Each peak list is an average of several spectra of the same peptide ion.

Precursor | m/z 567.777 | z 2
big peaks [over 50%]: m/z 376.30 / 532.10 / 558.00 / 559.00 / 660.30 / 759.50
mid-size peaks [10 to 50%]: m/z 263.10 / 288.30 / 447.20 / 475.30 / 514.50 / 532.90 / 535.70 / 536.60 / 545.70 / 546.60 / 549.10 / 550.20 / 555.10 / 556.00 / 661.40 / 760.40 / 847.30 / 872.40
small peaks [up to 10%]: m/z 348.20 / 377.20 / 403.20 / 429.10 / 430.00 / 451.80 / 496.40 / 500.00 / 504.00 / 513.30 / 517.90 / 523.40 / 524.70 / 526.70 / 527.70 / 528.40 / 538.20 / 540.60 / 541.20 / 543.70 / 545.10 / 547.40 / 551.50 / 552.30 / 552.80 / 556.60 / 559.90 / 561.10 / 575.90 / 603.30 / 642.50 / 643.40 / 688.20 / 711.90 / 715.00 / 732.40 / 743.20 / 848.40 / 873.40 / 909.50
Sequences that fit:
1) M[+15.9949]DLVQEDLR (prob. 99%)
Mods: oxidation on M1
Calculated mass: 1133.5387 Da
Cleavages seen: 6 of 8
Protein: GTP-binding protein gtr1 (gtr1, O74824)
Order taken from the database: M1-D2, L8-R9
Identified fragments:
263.10	b2
288.30	y2
348.20	a3
376.30	b3
377.20	b3 13C
403.20	y3
475.30	b4
532.10	y4
532.90	y4 13C
603.30	b5
643.40	y5-NH3
660.30	y5
661.40	y5 13C
732.40	b6
759.50	y6
760.40	y6 13C
847.30	b7
848.40	b7 13C
872.40	y7
873.40	y7 13C

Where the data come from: Sample species: Schizosaccharomyces pombe. MS2 fragmentation method: CID. Low-resolution MS/MS; allow 0.5 m/z on fragment masses.